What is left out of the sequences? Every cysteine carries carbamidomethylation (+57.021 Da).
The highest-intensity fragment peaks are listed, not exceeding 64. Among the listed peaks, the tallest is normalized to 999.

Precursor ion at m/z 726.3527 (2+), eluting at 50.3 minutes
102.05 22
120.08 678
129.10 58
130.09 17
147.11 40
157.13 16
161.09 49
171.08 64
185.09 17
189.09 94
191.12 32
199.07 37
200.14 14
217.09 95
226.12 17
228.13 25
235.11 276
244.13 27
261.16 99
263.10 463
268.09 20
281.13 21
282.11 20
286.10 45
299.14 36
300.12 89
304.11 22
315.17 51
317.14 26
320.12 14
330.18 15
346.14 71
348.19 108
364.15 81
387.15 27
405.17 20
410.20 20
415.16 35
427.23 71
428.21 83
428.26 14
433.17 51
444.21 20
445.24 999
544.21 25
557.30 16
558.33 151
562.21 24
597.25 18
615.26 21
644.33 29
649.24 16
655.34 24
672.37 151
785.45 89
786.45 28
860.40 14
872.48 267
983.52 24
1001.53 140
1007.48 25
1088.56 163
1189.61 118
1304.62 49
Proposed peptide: FDTSESLNLPSNK
Estimated probability: 99%
PTMs: none
Chemical formula: C62H98N16O24
Calculated monoisotopic mass: 1450.6940 Da
Mass error: -2.2 ppm
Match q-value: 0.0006
Measured neutral mass: 1450.691 Da
Termini: one end was not made by the enzyme
Order taken from the database: none
Fragment matches:
y4+: 445.24
Imm-F: 120.08
b2+: 263.10
a2+: 235.11
y8+: 872.48
y10+: 1088.56
y5+: 558.33
y6+: 672.37
y9+: 1001.53
y11+: 1189.61
y3+: 348.19
y2+: 261.16
internal-TS: 189.09
y7+: 785.45
y4-NH3+: 428.21
b3+: 364.15
y4-H2O+: 427.23
b3-H2O+: 346.14
internal-TS-H2O: 171.08
y1-H2O+: 129.10
internal-SLN: 315.17
b4-H2O+: 433.17
internal-TS-CO: 161.09
y12+: 1304.62
internal-DTS-H2O: 286.10
y1+: 147.11
internal-PSN: 299.14
y2-NH3+: 244.13
internal-LN: 228.13
b5-H2O+: 562.21
y6-NH3+: 655.34
y9-H2O+: 983.52
Imm-E: 102.05
internal-DTS: 304.11
internal-PSN-H2O: 281.13
internal-ESLN: 444.21
internal-PS: 185.09
y1-NH3+: 130.09
b6-H2O+: 649.24
internal-LN-CO: 200.14

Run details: The biological material was derived from Plasmodium falciparum 3D7. Sample details: material: schizonts (in human erythrocytes); extract: anti-HA immunoprecipitate, SDS-PAGE gel band; fraction: gel band B. The digestion used trypsin. Which instrument and fragmentation? Orbitrap Fusion Lumos and HCD.